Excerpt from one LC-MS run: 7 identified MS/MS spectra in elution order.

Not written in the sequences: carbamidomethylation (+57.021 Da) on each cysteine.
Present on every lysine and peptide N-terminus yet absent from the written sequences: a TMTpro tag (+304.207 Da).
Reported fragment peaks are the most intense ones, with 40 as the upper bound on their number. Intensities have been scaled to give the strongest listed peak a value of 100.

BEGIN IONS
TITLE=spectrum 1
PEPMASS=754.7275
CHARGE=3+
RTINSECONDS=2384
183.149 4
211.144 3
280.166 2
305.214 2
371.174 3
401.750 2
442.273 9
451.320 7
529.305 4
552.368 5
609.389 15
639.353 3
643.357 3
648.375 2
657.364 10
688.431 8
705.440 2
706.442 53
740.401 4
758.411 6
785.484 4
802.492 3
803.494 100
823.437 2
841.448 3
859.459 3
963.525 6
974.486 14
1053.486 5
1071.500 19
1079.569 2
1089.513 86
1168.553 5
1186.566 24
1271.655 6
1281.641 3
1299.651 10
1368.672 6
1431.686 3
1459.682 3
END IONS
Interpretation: HSQTTDDPLCPPGTK 0.99
Fragment matches: int. PL-CO (183.149), int. PL (211.144), whole tag (305.214), int. PLC (371.174), b1 (442.273), y1 (451.320), b2 (529.305), y2 (552.368), y3 (609.389), b3-H2O (639.353), b3 (657.364), y4-H2O (688.431), y4 (706.442), b4-H2O (740.401), b4 (758.411), y5-H2O (785.484), y5 (803.494), b5-H2O (841.448), b5 (859.459), y6 (963.525), b6 (974.486), b7-H2O (1071.500), b7 (1089.513), b8-H2O (1168.553), b8 (1186.566), y9-NH3 (1271.655), b9-H2O (1281.641), b9 (1299.651), a10 (1431.686), b10 (1459.682)

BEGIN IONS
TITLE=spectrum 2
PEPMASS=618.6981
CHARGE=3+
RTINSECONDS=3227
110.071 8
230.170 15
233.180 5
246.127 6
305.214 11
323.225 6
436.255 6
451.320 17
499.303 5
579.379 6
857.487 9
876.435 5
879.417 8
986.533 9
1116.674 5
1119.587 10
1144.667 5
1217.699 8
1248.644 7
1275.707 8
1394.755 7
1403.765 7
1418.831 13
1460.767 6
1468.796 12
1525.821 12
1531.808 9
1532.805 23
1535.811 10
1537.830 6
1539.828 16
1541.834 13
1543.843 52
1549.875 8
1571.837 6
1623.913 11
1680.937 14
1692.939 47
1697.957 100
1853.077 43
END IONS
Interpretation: MKEFMQK 0.90
Fragment matches: whole tag (305.214), b1 (436.255), y1 (451.320), b3(2+) (499.303), y2 (579.379), y4 (857.487), y5 (986.533), a4 (1116.674), b4 (1144.667), b5 (1275.707), b6 (1403.765), y6 (1418.831)

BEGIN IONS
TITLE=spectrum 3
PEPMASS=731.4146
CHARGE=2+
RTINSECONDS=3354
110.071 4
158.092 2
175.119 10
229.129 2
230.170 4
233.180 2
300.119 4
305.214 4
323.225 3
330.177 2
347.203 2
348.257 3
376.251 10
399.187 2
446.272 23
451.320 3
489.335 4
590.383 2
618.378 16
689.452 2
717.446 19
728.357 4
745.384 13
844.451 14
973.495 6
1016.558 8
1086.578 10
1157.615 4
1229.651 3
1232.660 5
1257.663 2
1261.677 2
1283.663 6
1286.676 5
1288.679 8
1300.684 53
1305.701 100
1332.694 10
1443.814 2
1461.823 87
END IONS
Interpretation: ALEVPSDVTAR 0.99
Fragment matches: y1-NH3 (158.092), y1 (175.119), y2-NH3 (229.129), int. PSD (300.119), whole tag (305.214), y3-NH3 (330.177), y3 (347.203), a1 (348.257), b1 (376.251), int. VPSD (399.187), y4 (446.272), b2 (489.335), a3 (590.383), b3 (618.378), a4 (689.452), b4 (717.446), y7-NH3 (728.357), y7 (745.384), y8 (844.451), y9 (973.495), b7 (1016.558), y10 (1086.578), prec (1461.823)

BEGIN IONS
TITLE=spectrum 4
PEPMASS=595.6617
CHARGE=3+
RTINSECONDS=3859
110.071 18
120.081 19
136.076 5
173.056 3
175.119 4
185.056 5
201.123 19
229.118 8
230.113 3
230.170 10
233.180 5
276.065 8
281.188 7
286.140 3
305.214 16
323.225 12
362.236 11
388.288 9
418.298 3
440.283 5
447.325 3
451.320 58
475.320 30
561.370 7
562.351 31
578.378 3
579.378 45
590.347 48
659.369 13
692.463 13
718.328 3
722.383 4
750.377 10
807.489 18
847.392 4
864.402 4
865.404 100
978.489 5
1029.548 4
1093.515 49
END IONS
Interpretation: GLDCDIDIQK 0.99
Fragment matches: int. LD-CO (201.123), int. LD (229.118), int. DC (276.065), whole tag (305.214), b1 (362.236), a2 (447.325), y1 (451.320), b2 (475.320), y2-H2O (561.370), a3 (562.351), y2 (579.378), b3 (590.347), y3 (692.463), a4 (722.383), b4 (750.377), y4 (807.489), b5-H2O (847.392), b5 (865.404), b6 (978.489), b7 (1093.515)

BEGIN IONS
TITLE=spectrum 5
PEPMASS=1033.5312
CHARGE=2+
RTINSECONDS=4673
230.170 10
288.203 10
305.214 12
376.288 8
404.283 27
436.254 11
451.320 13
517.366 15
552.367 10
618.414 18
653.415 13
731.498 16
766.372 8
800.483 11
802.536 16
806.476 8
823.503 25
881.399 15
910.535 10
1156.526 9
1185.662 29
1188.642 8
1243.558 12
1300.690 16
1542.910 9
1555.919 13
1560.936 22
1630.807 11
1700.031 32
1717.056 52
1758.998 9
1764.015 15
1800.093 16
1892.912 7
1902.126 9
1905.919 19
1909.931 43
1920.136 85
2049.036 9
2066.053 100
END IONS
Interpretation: MSQDDFQSPPIVELR 0.90
Fragment matches: y2 (288.203), whole tag (305.214), b1 (436.254), b4 (766.372), y7-NH3 (806.476), y7 (823.503), b5 (881.399), y8 (910.535), b7 (1156.526), y10 (1185.662), b8 (1243.558), y11 (1300.690), y14 (1630.807), prec (2066.053)

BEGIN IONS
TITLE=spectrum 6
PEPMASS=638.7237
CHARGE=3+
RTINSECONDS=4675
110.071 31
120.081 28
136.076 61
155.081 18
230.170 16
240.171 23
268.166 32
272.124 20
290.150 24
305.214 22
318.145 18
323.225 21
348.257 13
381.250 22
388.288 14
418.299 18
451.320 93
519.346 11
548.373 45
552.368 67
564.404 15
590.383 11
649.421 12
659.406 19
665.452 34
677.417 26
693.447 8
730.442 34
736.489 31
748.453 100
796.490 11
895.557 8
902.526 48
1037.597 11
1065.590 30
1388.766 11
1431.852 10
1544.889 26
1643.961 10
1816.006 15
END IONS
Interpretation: LTASAPGYLAITK 0.99
Fragment matches: imm Y (136.076), int. PG (155.081), whole tag (305.214), int. PGY (318.145), b1 (418.299), y1 (451.320), b2 (519.346), y2 (552.368), b3 (590.383), a4 (649.421), b4-H2O (659.406), y3 (665.452), b4 (677.417), b5-H2O (730.442), y4 (736.489), b5 (748.453), b7 (902.526), a8 (1037.597), b8 (1065.590)

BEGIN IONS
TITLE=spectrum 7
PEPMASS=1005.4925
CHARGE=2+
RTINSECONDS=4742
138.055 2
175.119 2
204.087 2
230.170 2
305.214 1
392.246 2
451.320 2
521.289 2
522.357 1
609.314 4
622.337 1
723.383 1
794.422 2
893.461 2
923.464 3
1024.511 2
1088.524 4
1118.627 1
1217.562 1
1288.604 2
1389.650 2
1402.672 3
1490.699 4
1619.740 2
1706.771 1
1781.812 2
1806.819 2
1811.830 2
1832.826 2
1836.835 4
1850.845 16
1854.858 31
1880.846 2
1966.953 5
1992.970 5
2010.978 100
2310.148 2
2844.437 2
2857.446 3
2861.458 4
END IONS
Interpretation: SETTAETFTEWTFR 0.90
Fragment matches: y1 (175.119), whole tag (305.214), b1 (392.246), b2 (521.289), y4 (609.314), b3 (622.337), b4 (723.383), b5 (794.422), b6 (923.464), b7 (1024.511)

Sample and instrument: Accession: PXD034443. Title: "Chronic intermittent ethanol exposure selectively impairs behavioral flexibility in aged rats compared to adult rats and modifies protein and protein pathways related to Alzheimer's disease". The sample was prepared from Rattus norvegicus. Conditions of this sample: material: hippocampus; time: young adult (8 weeks old at start); tmt mix: ethanol gavage and water gavage rats; fraction: 19. Peptides were produced with trypsin as the protease. The experiment used Q Exactive HF as its mass spectrometer.